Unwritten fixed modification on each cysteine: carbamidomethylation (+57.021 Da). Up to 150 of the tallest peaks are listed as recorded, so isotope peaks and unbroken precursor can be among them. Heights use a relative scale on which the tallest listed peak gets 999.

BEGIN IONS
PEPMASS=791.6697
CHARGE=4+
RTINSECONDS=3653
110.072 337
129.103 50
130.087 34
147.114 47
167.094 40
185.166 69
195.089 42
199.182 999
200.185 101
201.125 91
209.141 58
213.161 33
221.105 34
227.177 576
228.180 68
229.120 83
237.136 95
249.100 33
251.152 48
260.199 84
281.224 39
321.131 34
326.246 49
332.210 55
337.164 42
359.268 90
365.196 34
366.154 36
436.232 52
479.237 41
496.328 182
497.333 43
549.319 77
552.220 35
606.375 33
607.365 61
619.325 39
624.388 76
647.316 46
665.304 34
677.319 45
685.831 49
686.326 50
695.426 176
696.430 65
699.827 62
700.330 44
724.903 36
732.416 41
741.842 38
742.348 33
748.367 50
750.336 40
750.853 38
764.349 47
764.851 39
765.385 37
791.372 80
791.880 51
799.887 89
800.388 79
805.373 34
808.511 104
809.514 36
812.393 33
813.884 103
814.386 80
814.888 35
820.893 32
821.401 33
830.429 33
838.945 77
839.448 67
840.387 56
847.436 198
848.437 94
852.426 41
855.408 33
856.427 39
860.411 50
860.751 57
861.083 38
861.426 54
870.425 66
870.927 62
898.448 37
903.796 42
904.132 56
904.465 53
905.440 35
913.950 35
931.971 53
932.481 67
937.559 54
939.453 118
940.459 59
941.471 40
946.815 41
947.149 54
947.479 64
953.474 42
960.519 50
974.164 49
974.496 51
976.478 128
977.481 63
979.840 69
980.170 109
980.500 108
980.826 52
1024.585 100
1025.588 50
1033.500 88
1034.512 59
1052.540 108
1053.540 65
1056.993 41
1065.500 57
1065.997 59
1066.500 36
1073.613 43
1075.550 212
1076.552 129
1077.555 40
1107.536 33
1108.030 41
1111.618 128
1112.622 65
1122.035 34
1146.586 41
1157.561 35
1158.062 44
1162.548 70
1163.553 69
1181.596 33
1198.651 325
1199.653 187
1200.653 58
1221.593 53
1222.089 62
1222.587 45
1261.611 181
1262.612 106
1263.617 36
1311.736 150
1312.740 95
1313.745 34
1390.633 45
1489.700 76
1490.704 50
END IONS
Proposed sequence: LLVESLFRDLDADGNGHLSSSELAQHVLK
Chance of being right: 0.99
Modifications: none
Elemental formula: C138H223N39O46
Mass error: +5.9 ppm
Matched intensity: 56%
Cleavages seen: 20 of 28
Source protein: Follistatin-related protein 4 (FSTL4, Q6MZW2)
Organism: Homo sapiens
Stretches of unproven order: S5-F7, R8-D9, L10-D11, A12-D13, G14-G16
Matched peaks:
m/z 199.18: a_2
m/z 227.18: b_2
m/z 110.07: immonium H
m/z 1198.65: y_11
m/z 847.44: b_24^3+
m/z 1199.65: y_11 13C
m/z 496.33: y_4
m/z 695.43: y_6
m/z 1311.74: y_12
m/z 1111.62: y_10
m/z 980.17: y_27^3+ 13C
m/z 980.50: y_27^3+ 13C2
m/z 808.51: y_7
m/z 200.19: a_2 13C
m/z 1024.59: y_9
m/z 237.14: int. HV
m/z 1312.74: y_12 13C
m/z 201.13: int. SL
m/z 359.27: y_3
m/z 260.20: y_2
m/z 229.12: int. VE
m/z 838.95: y_16^2+
m/z 624.39: y_5
m/z 979.84: y_27^3+
m/z 185.17: int. LV-CO
m/z 228.18: b_2 13C
m/z 932.48: y_18^2+ 13C
m/z 839.45: y_16^2+ 13C
m/z 696.43: y_6 13C
m/z 1112.62: y_10 13C
m/z 947.48: y_26^3+ 13C2
m/z 607.37: y_5-NH3
m/z 209.14: int. HV-CO
m/z 1200.65: y_11 13C2
m/z 904.13: y_25^3+ 13C
m/z 947.15: y_26^3+ 13C
m/z 937.56: y_8
m/z 931.97: y_18^2+
m/z 904.47: y_25^3+ 13C2
m/z 980.83: y_27^3+ 13C3
m/z 436.23: int. AQHV
m/z 129.10: y_1-H2O
m/z 1025.59: y_9 13C
m/z 326.25: b_3
m/z 251.15: int. HL
m/z 147.11: y_1
m/z 497.33: y_4 13C
m/z 1073.61: b_9
m/z 337.16: int. AQH
m/z 903.80: y_25^3+
m/z 195.09: int. GH
m/z 946.82: y_26^3+
m/z 167.09: int. GH-CO
m/z 809.51: y_7 13C
m/z 366.15: int. GNGH
m/z 724.90: y_13^2+
m/z 130.09: y_1-NH3
m/z 365.20: int. QHV
m/z 1313.75: y_12 13C2
m/z 830.43: y_16-NH3^2+
m/z 1181.60: y_22^2+
m/z 213.16: int. LV

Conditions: Sample from Homo sapiens. The protease here was trypsin. The method of fragmentation was HCD.